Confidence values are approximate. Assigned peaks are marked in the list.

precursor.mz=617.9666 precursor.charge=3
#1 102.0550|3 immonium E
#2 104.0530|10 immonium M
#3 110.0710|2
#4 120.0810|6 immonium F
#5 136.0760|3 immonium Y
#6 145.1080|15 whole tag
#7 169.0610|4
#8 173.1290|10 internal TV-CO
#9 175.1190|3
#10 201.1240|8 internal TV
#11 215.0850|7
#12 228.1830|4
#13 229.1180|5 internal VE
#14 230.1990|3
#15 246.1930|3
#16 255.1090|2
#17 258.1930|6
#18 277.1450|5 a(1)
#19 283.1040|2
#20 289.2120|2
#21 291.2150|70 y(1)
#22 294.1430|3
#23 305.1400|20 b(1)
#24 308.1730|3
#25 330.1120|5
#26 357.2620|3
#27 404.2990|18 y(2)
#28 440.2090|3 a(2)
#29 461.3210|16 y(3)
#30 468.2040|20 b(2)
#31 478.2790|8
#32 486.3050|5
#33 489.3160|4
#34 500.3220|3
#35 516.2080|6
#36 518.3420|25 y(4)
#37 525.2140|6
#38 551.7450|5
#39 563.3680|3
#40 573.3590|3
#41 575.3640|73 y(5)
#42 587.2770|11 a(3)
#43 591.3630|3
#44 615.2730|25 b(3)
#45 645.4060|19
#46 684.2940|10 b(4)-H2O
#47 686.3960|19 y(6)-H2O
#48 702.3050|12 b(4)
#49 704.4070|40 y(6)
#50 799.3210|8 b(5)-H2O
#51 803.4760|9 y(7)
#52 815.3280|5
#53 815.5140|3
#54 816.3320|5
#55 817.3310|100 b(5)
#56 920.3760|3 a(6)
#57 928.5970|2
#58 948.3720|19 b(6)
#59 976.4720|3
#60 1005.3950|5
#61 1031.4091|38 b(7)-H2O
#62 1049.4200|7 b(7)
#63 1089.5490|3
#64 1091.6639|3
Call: (itraq4)-C(cam)YFSDMTVEGGGLK(itraq4) (99%)
PTMs: an iTRAQ 4-plex tag on the N-terminus, carbamidomethylation on C1 and an iTRAQ 4-plex tag on K14
Precursor mass error: -0.4 ppm
Share of listed intensity explained: 81%
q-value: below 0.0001
Protein's organism: Mus musculus
Order taken from the database: none

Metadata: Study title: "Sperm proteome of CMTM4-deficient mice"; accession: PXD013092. This one is from Mus musculus. Sample details: material: sperm; itraq mix: Cmtm4 knockout and wild type. Proteolysis was carried out with trypsin. Measurements were performed with Q Exactive as the instrument.